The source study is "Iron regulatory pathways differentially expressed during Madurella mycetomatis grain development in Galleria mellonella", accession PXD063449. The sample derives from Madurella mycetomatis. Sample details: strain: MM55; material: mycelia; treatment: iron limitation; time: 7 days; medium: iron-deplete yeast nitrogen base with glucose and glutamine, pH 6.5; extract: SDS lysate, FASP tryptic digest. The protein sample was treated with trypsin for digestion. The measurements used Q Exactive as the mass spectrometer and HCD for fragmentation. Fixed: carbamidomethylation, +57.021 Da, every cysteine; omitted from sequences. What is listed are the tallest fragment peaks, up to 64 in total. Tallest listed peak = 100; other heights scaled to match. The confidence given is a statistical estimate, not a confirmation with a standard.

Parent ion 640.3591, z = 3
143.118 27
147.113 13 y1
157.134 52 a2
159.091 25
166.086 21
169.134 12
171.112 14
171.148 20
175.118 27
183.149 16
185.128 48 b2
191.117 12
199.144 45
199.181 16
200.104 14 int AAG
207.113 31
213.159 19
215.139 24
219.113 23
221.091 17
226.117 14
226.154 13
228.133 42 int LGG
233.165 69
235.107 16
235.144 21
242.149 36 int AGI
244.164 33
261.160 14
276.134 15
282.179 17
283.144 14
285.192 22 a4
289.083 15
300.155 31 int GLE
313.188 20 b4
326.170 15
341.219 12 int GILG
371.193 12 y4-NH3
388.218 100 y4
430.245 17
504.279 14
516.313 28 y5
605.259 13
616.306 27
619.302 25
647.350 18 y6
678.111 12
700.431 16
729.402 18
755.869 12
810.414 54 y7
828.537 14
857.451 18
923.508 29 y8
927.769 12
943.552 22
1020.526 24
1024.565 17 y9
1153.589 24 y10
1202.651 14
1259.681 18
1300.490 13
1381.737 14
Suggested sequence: LAAGILGGLETIYMKPGSK - 99%
Calculated monoisotopic mass: 1918.0598 Da; Intensity explained: 39%; Bond coverage: 10 of 18; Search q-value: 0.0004; Species: Madurella mycetomatis; Order not shown by the fragments: L1-A2, A3-G4, I5-L9, P16-S18
Further peaks fit a co-eluting peptide: AYEGLQGCVDKLAEVLR (3+), giving y1 175.118, b2 235.107, y6 700.431, y8 943.552, y10 1202.651, y11 1259.681